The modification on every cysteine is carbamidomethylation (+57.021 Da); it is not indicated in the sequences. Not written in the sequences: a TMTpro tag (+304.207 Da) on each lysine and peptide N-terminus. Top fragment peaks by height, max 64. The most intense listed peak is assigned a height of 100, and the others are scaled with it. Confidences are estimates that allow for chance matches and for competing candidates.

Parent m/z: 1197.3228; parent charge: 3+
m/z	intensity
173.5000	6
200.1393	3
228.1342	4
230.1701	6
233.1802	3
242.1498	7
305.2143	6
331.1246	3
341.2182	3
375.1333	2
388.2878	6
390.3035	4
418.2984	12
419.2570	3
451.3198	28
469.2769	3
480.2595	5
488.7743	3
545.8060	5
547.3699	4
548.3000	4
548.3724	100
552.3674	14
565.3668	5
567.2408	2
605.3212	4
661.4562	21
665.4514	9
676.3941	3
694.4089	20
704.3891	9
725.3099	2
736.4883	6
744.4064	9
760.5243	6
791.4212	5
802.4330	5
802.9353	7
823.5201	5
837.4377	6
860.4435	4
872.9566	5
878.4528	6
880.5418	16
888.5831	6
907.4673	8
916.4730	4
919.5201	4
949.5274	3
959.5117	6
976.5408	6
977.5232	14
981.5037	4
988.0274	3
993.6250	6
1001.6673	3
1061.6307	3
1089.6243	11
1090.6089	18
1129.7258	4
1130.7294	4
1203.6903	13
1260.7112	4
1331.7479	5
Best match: NEGVSSVLLGASNAEQLMENIGAIQVLPK
Match probability: 99%
PTMs: only the fixed ones
Theoretical neutral mass: 3588.9682 Da
Bonds covered: 18 of 28
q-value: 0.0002
Protein: Voltage-gated potassium channel subunit beta-2 (Kcnab2, P62483)
Residues: 314-342
Protein's organism: Rattus norvegicus
Fragment matches: 548.3724 = y2, 451.3198 = y1, 661.4562 = y3, 1090.6089 = b8, 977.5232 = b7, 1203.6903 = b9, 704.3891 = b4, 242.1498 = int. QL, 305.2143 = intact tag, 878.4528 = b6, 888.5831 = y5, 760.5243 = y4, 959.5117 = b7-H2O, 791.4212 = b5, 1331.7479 = b11, 565.3668 = y8^2, 605.3212 = b3, 860.4435 = b6-H2O, 1130.7294 = y8 iso1, 548.3000 = b2, 1260.7112 = b10, 1129.7258 = y8, 228.1342 = int. NI, 341.2182 = int. IQV, 419.2570 = b1, 1001.6673 = y6, 676.3941 = a4, 949.5274 = a7, 200.1393 = int. NI-CO, 375.1333 = int. MEN

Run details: Taxon: Rattus norvegicus. Experimental condition: material: whole brain. For digestion, trypsin was used. MS instrument: Orbitrap Fusion | fragmentation: HCD.